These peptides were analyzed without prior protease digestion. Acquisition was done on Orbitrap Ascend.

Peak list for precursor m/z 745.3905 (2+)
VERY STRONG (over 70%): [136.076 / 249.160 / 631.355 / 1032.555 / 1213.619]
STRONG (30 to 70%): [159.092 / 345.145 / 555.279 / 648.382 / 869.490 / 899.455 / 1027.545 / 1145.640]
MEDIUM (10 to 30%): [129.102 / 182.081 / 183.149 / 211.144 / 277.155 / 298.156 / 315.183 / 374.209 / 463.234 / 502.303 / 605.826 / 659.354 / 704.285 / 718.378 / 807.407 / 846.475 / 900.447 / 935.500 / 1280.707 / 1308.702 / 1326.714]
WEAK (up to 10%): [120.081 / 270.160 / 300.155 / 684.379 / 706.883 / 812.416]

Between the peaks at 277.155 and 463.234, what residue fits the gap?
Gap: 186.079 | Match: tryptophan (W) | Residue mass: 186.079

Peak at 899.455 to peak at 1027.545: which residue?
The spacing of 128.090 matches lysine (K), whose residue mass is 128.095.

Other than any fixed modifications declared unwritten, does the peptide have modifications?
No modification to report.

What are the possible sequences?
YLWKSEKPLYY
Probability correct: 99%

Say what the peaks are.
- 1213.62: y9
- 249.16: a2
- 1032.56: b8
- 136.08: immonium Y
- 159.09: immonium W
- 1027.55: y8
- 899.46: y7
- 345.15: y2
- 1145.64: b9
- 555.28: y4
- 1326.71: y10
- 1280.71: a10
- 277.16: b2
- 315.18: internal-WK
- 183.15: internal-PL-CO
- 935.50: b7
- 1308.70: b10
- 182.08: y1
- 807.41: b6
- 374.21: internal-PLY
- 463.23: b3
- 211.14: internal-PL
- 502.30: internal-KPLY
- 812.42: y6

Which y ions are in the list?
y1, y2, y4, y6, y7, y8, y9 and y10.

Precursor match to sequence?
m/z (calc) = 745.3899; error = +0.8 ppm.

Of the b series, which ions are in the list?
b2, b3, b6, b7, b8, b9 and b10.